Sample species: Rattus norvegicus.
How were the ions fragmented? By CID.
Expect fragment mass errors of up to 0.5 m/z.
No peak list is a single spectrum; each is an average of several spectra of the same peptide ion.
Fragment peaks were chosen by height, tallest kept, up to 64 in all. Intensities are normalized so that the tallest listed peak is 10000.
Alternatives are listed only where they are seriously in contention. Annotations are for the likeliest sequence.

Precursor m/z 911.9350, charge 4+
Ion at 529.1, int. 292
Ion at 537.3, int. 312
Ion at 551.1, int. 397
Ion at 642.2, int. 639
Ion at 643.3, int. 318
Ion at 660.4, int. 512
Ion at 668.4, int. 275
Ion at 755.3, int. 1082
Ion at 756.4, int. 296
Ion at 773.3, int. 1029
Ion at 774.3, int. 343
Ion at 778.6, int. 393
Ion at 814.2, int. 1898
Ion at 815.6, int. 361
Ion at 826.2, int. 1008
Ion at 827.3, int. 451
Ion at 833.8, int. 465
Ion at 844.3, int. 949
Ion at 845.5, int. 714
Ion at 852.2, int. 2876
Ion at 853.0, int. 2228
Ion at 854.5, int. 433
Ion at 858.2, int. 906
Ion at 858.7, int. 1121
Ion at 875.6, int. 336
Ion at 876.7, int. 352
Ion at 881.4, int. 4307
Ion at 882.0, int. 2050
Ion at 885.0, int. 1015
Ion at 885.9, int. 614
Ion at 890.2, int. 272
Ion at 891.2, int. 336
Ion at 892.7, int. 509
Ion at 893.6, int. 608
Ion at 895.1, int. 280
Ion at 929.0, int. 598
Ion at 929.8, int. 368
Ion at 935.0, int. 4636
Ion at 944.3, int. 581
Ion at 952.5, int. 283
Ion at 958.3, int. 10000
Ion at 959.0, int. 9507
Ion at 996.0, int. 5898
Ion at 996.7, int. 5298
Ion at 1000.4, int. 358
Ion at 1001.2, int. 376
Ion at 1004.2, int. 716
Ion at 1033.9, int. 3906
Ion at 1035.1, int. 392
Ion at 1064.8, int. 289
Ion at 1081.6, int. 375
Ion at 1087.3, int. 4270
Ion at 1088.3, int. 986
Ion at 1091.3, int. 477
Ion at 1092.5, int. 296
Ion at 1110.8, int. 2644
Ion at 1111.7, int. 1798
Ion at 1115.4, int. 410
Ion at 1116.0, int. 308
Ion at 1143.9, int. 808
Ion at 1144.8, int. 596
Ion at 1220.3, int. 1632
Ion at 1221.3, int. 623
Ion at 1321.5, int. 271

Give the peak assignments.
y5 = 537.3, y6 +M = 668.4, y7 +W = 854.5, y17 2+ = 1000.4, y21 2+ = 1220.3, y22 3+ +D = 852.2, y23 3+ +S = 881.4, y25 3+ +AC[Carbamidomethyl] = 958.3, y26 3+ +L = 996.0, y27 3+ +L = 1033.9, y28 3+ +C[Carbamidomethyl] = 1087.3, y29 3+ +A = 1110.8, y30 3+ +V = 1143.9, b6 = 660.4, b7 +L = 773.3, b8 +A = 844.3, b10 +C[Carbamidomethyl]S = 1091.3, b5-H2O = 529.1, b6-H2O = 642.2, b7-H2O = 755.3, b8-H2O = 826.2, b6-H2O iso1 = 643.3, b7-H2O iso1 = 756.4, b7 iso1 = 774.3, b8-H2O iso1 = 827.3, b10 iso1 = 1092.5

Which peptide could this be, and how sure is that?
SEVAC[Carbamidomethyl]LLAC[Carbamidomethyl]SDPLTQISEDKPYAELWMGAHPR - 0.99